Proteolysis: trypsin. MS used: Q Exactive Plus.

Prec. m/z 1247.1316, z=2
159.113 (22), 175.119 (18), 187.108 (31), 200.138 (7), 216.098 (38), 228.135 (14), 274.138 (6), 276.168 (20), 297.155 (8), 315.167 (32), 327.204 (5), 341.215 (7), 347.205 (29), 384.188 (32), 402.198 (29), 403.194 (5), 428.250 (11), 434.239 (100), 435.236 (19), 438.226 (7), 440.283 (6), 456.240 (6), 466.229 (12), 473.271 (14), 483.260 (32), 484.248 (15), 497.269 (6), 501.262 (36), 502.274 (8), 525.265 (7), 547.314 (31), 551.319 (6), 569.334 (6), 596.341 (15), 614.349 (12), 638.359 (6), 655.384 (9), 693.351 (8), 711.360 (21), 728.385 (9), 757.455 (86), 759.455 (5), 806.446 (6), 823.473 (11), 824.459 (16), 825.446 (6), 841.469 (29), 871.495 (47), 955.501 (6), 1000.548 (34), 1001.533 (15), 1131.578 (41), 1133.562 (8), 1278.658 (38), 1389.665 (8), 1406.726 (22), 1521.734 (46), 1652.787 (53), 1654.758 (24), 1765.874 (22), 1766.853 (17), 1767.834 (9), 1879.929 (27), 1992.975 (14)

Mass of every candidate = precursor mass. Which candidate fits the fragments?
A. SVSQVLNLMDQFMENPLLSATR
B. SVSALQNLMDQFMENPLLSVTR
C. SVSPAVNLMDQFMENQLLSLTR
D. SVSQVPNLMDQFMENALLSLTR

(A)
b and y ions with a match: 23 for A, 4 for B, 4 for C and 8 for D.

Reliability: 0.99
Identified fragments: y_4 (434.239), y_7 (757.455), y_14 (1652.787), y_8 (871.495), y_13 (1521.734), y_10 (1131.578), internal-SQ (216.098), y_11 (1278.658), b_5 (501.262), y_9 (1000.548), internal-VSQ (315.167), b_4-H2O (384.188), b_5-H2O (483.260), y_5 (547.314), b_2 (187.108), y_3 (347.205), b_8 (841.469), b_4 (402.198), y_16 (1879.929), y_15 (1765.874), y_12 (1406.726), a_2 (159.113), b_7-NH3 (711.360), y_2 (276.168), y_1 (175.119), b_8-NH3 (824.459), b_6-H2O (596.341), b_5-NH3 (484.248), y_17 (1992.975), internal-QV (228.135), a_5 (473.271), b_6 (614.349), b_8-H2O (823.473), internal-SQVL (428.250), b_7 (728.385), y_12-NH3 (1389.665), internal-VSQ-H2O (297.155), internal-QV-CO (200.138), internal-VLNL (440.283), b_3 (274.138), b_9-NH3 (955.501), internal-VLN (327.204)